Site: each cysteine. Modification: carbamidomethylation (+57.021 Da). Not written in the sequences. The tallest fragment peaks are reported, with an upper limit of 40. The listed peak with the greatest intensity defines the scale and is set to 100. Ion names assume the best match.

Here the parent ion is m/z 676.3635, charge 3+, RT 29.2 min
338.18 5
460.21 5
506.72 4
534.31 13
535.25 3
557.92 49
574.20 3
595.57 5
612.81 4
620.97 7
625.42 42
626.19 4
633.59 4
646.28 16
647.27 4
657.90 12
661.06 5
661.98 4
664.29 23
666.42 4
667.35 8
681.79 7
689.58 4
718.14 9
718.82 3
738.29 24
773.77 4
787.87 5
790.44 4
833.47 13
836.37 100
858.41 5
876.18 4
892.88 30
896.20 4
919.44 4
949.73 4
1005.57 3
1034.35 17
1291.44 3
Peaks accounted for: [(574.20, "y5"), (689.58, "y6"), (790.44, "y7"), (919.44, "y8"), (460.21, "y8(2+)"), (1034.35, "y9"), (1291.44, "y12"), (646.28, "y12(2+)"), (681.79, "y13(2+)"), (738.29, "y14(2+)"), (787.87, "y15(2+)"), (836.37, "y16(2+)"), (557.92, "y16(3+)"), (892.88, "y17(2+)"), (338.18, "b3-18"), (534.31, "b5-18"), (661.06, "b13-18(2+)")]
Candidate: QNLPVLAGTVDETDEKVAK (almost certain)
Modified residues: none; Formula: C87H147N23O32; Monoisotopic mass: 2026.0582 Da; Precursor mass error: +5.1 ppm; Explained intensity: 63%; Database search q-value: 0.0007; Measured neutral mass: 2026.069 Da

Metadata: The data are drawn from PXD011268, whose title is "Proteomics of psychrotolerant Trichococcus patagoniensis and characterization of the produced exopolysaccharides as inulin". In terms of species, the sample is from Trichococcus patagoniensis. The sample: strain: DSM 18806T; material: cells; treatment: growth at 0 °C; extract: French press lysate, in-gel tryptic digest; fraction: gel slice b. Peptides were produced with trypsin as the protease. Fragmentation was carried out by CID, with LTQ Orbitrap as the instrument. Fragment masses are of low resolution, good to about 0.5 m/z.